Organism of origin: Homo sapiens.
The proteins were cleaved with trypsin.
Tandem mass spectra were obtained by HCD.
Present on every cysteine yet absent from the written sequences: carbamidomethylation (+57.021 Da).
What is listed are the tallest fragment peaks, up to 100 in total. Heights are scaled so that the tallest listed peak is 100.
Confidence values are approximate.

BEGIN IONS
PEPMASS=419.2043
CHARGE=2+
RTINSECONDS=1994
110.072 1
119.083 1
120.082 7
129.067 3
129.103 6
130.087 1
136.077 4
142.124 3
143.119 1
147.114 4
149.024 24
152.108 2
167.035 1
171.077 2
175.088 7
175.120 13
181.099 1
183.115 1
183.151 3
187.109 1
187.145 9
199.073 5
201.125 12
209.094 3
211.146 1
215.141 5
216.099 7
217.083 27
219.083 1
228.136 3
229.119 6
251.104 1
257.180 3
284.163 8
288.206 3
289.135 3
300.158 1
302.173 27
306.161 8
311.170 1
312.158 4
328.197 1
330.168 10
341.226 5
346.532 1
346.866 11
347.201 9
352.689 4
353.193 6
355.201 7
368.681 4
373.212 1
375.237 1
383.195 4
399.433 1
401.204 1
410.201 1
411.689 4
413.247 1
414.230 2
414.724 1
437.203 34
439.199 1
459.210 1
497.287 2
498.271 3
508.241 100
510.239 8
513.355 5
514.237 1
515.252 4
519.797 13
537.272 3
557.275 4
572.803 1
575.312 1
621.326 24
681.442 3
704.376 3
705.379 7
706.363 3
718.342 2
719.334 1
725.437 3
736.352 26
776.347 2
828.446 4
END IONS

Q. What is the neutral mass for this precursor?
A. Using (m/z − 1.00728) × 2, the mass is 836.394 Da.

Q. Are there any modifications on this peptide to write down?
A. Yes. The peptide carries the following: deamidation on N2.

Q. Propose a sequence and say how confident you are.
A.
1. TN[Deamidated]LAMMR (confidence 99%)

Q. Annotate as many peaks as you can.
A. y1 +R = 175.120 | y2 +M = 306.161 | y3 +M = 437.203 | y4 +A = 508.241 | y5 +L = 621.326 | y5²⁺ = 311.170 | y6 +N[Deamidated] = 736.352 | y6²⁺ = 368.681 | b2 +TN[Deamidated] = 217.083 | b3 +L = 330.168 | b4 +A = 401.204 | y2-NH3 = 289.135 | y6-NH3 = 719.334 | b2-H2O = 199.073 | b3-H2O = 312.158 | b4-H2O = 383.195 | b5-H2O = 514.237 | a3 = 302.173 | a4 = 373.212 | parent-H2O²⁺ = 410.201 | N[Deamidated]L-CO internal = 201.125 | N[Deamidated]L internal = 229.119 | N[Deamidated]LA internal = 300.158

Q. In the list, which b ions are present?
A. b2, b3 and b4.

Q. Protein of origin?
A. Phosphoenolpyruvate carboxykinase [GTP], mitochondrial (PCK2, Q16822), residues 309 to 315.

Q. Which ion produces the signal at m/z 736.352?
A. mz=736.352; ion=y6; description=the last 6 residues (NLAMMR), charge 1+